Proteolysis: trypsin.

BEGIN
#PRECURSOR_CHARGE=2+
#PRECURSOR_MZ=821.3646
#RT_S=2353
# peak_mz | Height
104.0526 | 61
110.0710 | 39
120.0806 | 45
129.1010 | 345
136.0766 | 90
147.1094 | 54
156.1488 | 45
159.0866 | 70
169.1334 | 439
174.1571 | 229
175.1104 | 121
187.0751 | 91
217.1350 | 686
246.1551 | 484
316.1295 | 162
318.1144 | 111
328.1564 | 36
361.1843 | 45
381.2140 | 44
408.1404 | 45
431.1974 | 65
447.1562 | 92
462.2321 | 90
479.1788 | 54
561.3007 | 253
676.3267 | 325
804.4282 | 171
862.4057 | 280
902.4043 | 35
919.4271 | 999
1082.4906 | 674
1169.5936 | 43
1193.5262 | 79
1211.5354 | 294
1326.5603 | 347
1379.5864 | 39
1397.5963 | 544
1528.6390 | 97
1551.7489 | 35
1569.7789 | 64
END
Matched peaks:
104.0526,immonium M
136.0766,immonium Y
217.1350,a(2)
246.1551,y(2)
318.1144,int. MAD
361.1843,y(3)
408.1404,int. DEY
431.1974,b(4)
447.1562,int. MADE
462.2321,y(4)
479.1788,int. ADEY
561.3007,y(5)
676.3267,y(6)
862.4057,y(7)
902.4043,y(8)-NH3
919.4271,y(8)
1082.4906,y(9)
1193.5262,y(10)-H2O
1211.5354,y(10)
1326.5603,y(11)
1379.5864,y(12)-H2O
1397.5963,y(12)
1528.6390,y(13)
Possible identities:
- IMADEYGWDVTDAR - 0.99
Mods: none
Molecular formula: C71H104N18O25S
Cleavages seen: 12 of 13
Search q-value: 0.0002
Precursor neutral mass: 1640.715 Da